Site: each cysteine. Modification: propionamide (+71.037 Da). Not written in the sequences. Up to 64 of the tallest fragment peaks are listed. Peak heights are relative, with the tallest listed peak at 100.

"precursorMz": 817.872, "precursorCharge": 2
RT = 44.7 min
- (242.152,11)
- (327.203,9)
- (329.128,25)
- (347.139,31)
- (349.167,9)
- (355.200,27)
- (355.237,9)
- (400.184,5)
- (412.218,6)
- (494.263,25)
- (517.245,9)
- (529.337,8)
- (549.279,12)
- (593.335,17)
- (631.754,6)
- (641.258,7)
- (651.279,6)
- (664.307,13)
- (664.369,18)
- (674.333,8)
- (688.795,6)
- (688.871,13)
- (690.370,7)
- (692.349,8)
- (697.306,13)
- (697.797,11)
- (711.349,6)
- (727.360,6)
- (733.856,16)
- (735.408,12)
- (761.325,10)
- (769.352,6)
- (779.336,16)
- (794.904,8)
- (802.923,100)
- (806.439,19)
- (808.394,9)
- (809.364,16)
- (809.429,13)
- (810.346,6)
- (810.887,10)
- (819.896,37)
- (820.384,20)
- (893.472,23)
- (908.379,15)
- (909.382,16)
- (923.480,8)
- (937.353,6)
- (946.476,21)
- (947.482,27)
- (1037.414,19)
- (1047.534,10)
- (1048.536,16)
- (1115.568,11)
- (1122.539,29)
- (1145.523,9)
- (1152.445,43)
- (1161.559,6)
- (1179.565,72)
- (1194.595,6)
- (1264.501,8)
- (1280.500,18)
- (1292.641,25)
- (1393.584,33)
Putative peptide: LQLQDEEDDSLCR, 99%
PTMs: only the fixed ones; Share of listed intensity explained: 26%; Bond coverage: 10 of 12; Organism: Homo sapiens; Order not fixed by the main ion series: S10-L11, C12-R13
What each peak is: b_2 242.152 | y_2 349.167 | b_3 355.237 | y_4 549.279 | y_10-H2O++ 631.754 | y_5 664.307 | y_11-NH3++ 688.795 | y_11++ 697.306 | b_6 727.360 | y_12++ 761.325 | y_6 779.336 | precursor-NH3++ 809.364 | y_7 908.379 | y_7 iso1 909.382 | y_8 1037.414 | y_9 1152.445 | y_10 1280.500 | y_11 1393.584

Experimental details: Sample source (organism): Homo sapiens. Sample conditions: material: cerebral cortex; clinical group: chronic traumatic encephalopathy; extract: sarkosyl-insoluble fraction. Proteins were proteolysed with trypsin. The peptides were measured on timsTOF Pro.